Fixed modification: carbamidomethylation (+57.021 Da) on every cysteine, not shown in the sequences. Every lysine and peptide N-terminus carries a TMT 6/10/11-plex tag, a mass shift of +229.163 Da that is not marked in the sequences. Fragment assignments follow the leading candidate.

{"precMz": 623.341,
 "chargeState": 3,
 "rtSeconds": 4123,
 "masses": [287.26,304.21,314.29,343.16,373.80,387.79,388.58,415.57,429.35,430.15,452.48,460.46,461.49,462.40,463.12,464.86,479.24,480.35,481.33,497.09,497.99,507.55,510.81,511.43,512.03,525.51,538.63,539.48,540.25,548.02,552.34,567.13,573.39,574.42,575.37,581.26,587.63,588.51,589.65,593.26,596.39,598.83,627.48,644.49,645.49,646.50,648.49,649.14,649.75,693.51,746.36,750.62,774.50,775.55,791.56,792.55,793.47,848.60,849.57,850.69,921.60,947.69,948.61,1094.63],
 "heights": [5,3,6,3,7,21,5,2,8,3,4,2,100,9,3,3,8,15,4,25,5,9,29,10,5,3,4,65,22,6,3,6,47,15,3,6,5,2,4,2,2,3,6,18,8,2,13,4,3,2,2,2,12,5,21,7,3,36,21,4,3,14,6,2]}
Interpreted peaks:
y5	573.39
y5++	287.26
y6 +A	644.49
y7 +F	791.56
y8 +G	848.60
y9 +V	947.69
y10 +M(ox)	1094.63
y10++	548.02
b2 +LH	480.35
b5 +FFM(ox)	921.60
b5++	461.49
b6++ +V	510.81
b7++ +G	539.48
b9++ +FA	648.49
b4 or y7-NH3	774.50
b2 iso1	481.33
y5 iso1	574.42
y6 iso1	645.49
y7 iso1	792.55
y8 iso1	849.57
y9 iso1	948.61
Likeliest peptide: LHFFM(ox)VGFAPLTSR
Match confidence: 0.99
Modified residues: oxidation on M5; Molecular formula: C86[13C]4H135N20[15N]O20S; Monoisotopic mass: 1867.0018 Da; Bonds covered: 7 of 13; Precursor neutral mass: 1867.001 Da

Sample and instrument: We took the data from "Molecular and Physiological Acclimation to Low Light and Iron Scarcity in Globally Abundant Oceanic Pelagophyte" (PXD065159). The material is from Pelagomonas calceolata. Experimental condition: strain: CCMP1756; material: cells; medium: Aquil synthetic seawater; mixed conditions: iron replete, deplete and resupply at high and low light, day and night, plus pooled reference; fraction: 10. The peptides come from proteins digested with trypsin. Recorded with CID fragmentation (instrument: LTQ Orbitrap Velos). Low-resolution MS/MS; allow 0.5 m/z on fragment masses.